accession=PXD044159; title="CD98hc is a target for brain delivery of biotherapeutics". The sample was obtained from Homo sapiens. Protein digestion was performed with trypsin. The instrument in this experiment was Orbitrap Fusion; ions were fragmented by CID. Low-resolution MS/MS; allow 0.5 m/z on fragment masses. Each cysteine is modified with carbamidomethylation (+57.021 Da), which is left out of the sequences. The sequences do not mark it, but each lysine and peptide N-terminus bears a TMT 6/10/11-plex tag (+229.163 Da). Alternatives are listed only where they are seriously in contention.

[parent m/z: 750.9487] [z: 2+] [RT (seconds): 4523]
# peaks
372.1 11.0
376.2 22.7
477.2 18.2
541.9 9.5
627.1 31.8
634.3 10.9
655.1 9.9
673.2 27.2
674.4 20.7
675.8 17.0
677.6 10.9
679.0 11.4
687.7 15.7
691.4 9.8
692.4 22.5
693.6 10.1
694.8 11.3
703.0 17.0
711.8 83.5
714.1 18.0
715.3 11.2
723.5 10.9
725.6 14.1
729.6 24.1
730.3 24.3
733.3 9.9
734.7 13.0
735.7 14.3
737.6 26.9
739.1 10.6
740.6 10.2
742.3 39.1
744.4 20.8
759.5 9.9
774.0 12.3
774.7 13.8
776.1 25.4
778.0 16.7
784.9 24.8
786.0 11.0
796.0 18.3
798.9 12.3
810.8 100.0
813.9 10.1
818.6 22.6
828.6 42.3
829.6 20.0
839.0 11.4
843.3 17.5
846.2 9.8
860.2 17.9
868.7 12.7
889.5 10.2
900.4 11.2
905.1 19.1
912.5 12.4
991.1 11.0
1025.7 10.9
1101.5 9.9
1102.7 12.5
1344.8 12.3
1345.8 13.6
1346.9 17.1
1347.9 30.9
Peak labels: a_2 (372.1), y_1 (376.2), y_2 (477.2), b_4 (673.2), y_4 (691.4), precursor-H2O^2+ (742.3), y_5 (828.6), y_5 isotope (829.6), y_7 (1101.5)
ID: GICIHTLTK
Est. probability: 95%
Modified residues: only the fixed ones
Matched intensity: 17%